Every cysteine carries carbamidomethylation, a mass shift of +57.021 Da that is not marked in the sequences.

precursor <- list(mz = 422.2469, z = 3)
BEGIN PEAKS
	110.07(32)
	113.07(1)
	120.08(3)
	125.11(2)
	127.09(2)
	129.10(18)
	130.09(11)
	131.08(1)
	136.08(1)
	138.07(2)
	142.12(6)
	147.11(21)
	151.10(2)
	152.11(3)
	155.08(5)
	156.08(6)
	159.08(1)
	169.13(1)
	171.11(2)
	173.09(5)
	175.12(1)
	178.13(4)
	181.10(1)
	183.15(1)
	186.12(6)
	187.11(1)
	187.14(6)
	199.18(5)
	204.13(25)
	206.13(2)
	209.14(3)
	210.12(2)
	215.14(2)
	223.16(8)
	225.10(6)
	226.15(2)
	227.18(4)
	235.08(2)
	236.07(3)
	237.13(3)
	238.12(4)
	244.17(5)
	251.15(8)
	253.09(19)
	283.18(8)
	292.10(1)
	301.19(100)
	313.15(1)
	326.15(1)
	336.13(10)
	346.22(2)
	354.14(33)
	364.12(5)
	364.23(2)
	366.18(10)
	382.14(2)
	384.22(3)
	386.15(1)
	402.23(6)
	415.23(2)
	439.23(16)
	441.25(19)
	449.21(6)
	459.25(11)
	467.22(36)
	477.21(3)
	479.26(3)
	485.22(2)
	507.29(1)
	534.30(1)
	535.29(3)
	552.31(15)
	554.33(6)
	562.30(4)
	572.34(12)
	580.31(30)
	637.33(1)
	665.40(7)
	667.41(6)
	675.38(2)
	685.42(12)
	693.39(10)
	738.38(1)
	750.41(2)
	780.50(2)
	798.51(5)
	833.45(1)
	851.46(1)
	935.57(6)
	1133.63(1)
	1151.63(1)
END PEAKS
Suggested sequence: LTDHIIIGTPGK
Assignment confidence: almost certain, 99%
Formula: C57H97N15O17; Intensity explained: 86%; Species: Spodoptera frugiperda; Observed mass: 1263.719 Da
Ions assigned: 301.19 (y3), 467.22 (b4), 354.14 (internal TDH), 110.07 (Imm-H), 580.31 (b5), 204.13 (y2), 147.11 (y1), 253.09 (internal DH), 441.25 (y5-H2O), 129.10 (y1-H2O), 439.23 (a4), 552.31 (a5), 685.42 (y7), 572.34 (y6), 459.25 (y5), 130.09 (y1-NH3), 693.39 (b6), 366.18 (internal DHI), 336.13 (internal TDH-H2O), 283.18 (y3-H2O), 223.16 (internal HI-CO), 251.15 (internal HI), 665.40 (a6), 187.14 (a2), 186.12 (y2-H2O), 554.33 (y6-H2O), 935.57 (y9), 449.21 (b4-H2O), 225.10 (internal DH-CO), 667.41 (y7-H2O), 402.23 (y4), 798.51 (y8), 199.18 (internal II-CO), 155.08 (internal PG), 562.30 (b5-H2O), 227.18 (internal II), 384.22 (y4-H2O), 479.26 (internal DHII), 215.14 (b2), 780.50 (y8-H2O), 171.11 (internal IG), 364.23 (internal HII), 151.10 (y3^2+), 675.38 (b6-H2O), 127.09 (internal PG-CO), 159.08 (internal GT), 313.15 (internal GTPG), 131.08 (internal GT-CO), 1133.63 (y11-H2O), 1151.63 (y11), 187.11 (y2-NH3)

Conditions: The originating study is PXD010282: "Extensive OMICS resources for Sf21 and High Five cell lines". Species listed for the study: Spodoptera frugiperda and Trichoplusia ni. Enzyme: trypsin. These are deconvoluted peaks, so an ion of higher charge, the precursor included, can appear at its 1+ m/z.